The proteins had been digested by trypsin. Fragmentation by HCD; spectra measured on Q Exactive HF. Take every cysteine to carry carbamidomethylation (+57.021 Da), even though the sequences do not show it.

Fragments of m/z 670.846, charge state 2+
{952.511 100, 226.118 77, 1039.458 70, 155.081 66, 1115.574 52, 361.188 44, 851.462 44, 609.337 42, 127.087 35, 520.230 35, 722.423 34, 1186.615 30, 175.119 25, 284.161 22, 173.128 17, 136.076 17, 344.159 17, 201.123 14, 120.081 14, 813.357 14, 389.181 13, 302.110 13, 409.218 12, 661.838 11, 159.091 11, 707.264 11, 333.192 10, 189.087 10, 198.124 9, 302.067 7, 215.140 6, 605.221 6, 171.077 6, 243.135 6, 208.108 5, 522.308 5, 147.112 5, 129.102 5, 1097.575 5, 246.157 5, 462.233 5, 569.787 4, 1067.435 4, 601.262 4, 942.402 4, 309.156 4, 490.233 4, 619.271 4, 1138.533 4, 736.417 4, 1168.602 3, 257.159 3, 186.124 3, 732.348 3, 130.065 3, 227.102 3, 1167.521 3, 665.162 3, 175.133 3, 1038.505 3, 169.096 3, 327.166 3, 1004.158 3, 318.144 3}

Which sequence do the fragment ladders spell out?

The precursor at m/z 670.846 with charge 2+ has a neutral mass of 1339.677 Da.

y ions read from the C-terminal end; the starting point is water plus a proton (19.018):
y1 175.119: +156.101 = R
y2 246.157: +71.038 = A
y3 409.218: +163.061 = Y
y4 522.308: +113.090 = L/I
y5 609.337: +87.029 = S
y6 722.423: +113.086 = L/I
y7 851.462: +129.039 = E
y8 952.511: +101.049 = T
y9 1115.574: +163.063 = Y
y10 1186.615: +71.041 = A
Between the last y ion and the whole peptide (MH+): 154.07 = a gap consistent with G + P

For the b series, read from the N-terminus and start from a proton (1.007):
b2 155.081: +154.074 = a gap consistent with G + P
b3 226.118: +71.037 = A
b4 389.181: +163.063 = Y
b5 490.233: +101.052 = T
b6 619.271: +129.038 = E
b7 732.348: +113.077 = L/I

So far the sequence reads <gap 154.074>AYTELSLYAR, with masses in place of the unread parts. Mass does not tell L from I, so L stands for either.

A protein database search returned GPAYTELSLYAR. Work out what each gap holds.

Gap 154.074 -> GP (154.074)
The peptide's calculated mass is 1339.677 Da.

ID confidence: almost certain
Ions assigned: 952.511 [y8]; 226.118 [b3]; 155.081 [b2]; 1115.574 [y9]; 361.188 [a4]; 851.462 [y7]; 609.337 [y5]; 127.087 [a2]; 722.423 [y6]; 1186.615 [y10]; 175.119 [y1]; 173.128 [internal-LS-CO]; 136.076 [Y immonium]; 201.123 [internal-LS]; 389.181 [b4]; 409.218 [y3]; 661.838 [precursor-H2O++]; 198.124 [a3]; 215.140 [internal-EL-CO]; 243.135 [internal-EL]; 208.108 [b3-H2O]; 522.308 [y4]; 1097.575 [y9-H2O]; 246.157 [y2]; 601.262 [b6-H2O]; 490.233 [b5]; 619.271 [b6]; 1168.602 [y10-H2O]; 732.348 [b7]; 169.096 [internal-PA]
Likely also present: STIPEGMYEWK, charge 2, m/z 670.81; its peaks: 147.112 [y1]; 189.087 [b2]; 333.192 [y2]; 462.233 [y3]; 813.357 [y6]; 942.402 [y7]; 1039.458 [y8]